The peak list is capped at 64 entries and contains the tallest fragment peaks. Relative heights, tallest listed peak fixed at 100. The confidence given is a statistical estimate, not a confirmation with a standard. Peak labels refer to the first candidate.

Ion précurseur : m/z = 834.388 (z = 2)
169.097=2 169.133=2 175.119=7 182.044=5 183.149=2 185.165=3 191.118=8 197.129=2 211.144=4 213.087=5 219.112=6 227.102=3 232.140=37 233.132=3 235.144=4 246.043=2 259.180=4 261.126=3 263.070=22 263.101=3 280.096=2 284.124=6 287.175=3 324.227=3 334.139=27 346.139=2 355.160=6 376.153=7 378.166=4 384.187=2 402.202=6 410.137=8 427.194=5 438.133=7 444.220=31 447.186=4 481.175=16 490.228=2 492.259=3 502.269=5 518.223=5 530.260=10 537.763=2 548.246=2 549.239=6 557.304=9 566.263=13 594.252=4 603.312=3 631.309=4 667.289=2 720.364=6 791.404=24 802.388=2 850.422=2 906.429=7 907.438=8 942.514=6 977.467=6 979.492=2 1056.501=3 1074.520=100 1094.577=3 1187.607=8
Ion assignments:
m/z 175.119: y1
m/z 232.140: y2
m/z 444.220: y4
m/z 557.304: y5
m/z 720.364: y6
m/z 791.404: y7
m/z 906.429: y8
m/z 977.467: y9
m/z 1074.520: y10
m/z 537.763: y10²⁺
m/z 1187.607: y11
m/z 219.112: b2
m/z 334.139: b3
m/z 481.175: b4
m/z 427.194: y4-NH3
m/z 1056.501: y10-H2O
m/z 530.260: b5-CH4SO
m/z 191.118: a2
m/z 802.388: prec-CH4SO²⁺
m/z 169.097: int. PA
m/z 183.149: int. LP-CO
m/z 211.144: int. LP
m/z 213.087: int. PD
m/z 233.132: int. M[+15.9949]L-CO
m/z 261.126: int. M[+15.9949]L
m/z 263.070: int. DM[+15.9949]
m/z 263.101: int. FD
m/z 284.124: int. PAD
m/z 355.160: int. PADA
m/z 376.153: int. DM[+15.9949]L
m/z 410.137: int. FDM[+15.9949]
m/z 518.223: int. PADAY
m/z 631.309: int. PADAYL
m/z 907.438: y8 iso1
Proposed peptide: AFDM[+15.9949]LPADAYLPDGR (confidence 0.99)
Share of listed intensity explained: 78%; Bond coverage: 12 of 14; Species: Ruegeria pomeroyi; Precursor neutral mass: 1666.761 Da; Residues whose order the peaks leave open: A1-F2, P12-D13

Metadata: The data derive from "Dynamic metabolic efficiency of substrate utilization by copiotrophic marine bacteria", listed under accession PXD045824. Organisms in this study: Alteromonas macleodii and Ruegeria pomeroyi DSS-3. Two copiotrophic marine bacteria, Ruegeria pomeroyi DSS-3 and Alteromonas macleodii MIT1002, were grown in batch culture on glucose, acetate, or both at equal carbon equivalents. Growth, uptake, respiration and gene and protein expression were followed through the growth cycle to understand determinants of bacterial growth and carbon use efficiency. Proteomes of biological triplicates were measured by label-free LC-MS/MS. Experimental condition: strain: DSS-3; material: cells; medium: glucose + acetate. Proteins were cut into peptides with trypsin. Acquired on Orbitrap Fusion.